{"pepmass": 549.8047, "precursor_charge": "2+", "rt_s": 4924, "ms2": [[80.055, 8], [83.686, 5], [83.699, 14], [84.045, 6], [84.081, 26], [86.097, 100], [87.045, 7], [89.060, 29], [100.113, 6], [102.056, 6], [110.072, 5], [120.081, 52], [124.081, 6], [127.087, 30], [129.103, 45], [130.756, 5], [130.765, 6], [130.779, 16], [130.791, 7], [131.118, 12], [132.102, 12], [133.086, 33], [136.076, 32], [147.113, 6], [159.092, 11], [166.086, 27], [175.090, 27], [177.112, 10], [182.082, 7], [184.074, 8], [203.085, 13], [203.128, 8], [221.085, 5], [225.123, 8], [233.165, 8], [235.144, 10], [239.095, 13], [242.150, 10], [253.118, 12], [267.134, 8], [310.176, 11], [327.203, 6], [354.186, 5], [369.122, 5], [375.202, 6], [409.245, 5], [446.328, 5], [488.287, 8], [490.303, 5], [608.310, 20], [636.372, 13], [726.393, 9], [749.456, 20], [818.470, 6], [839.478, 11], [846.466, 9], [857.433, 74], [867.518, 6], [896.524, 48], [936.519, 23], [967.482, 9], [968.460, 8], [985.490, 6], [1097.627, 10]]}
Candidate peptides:
1. AMFLNLVYK (very high, 99%)
Modified residues: none
Molecular formula: C53H83N11O12S
Explained intensity: 42%
Cleavages seen: 6 of 8
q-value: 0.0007
From protein: CCAAT/enhancer-binding protein zeta (CEBPZ, Q03701)
Position in protein: 564-572
Precursor neutral mass: 1097.595 Da
Order taken from the database: A1-M2, N5-L6
Interpreted peaks:
y1: 147.113
y2: 310.176
y3: 409.245
y5: 636.372
y6: 749.456
y7: 896.524
b2: 203.085
y1-H2O: 129.103
a2: 175.090
int(NLV): 327.203
int(FLN): 375.202
int(FLNL): 488.287
immonium K-NH3: 84.081
immonium L/I: 86.097
immonium F: 120.081
immonium Y: 136.076

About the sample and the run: Sample from Homo sapiens. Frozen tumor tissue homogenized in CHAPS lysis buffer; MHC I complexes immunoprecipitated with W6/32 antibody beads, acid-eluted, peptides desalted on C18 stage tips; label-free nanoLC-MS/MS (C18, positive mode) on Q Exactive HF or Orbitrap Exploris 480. Experimental condition: material: lung tumor tissue; clinical group: non-small cell lung carcinoma; extract: MHC class I immunoprecipitation (W6/32), eluted peptides. The experiment did not involve protease digestion of the sample.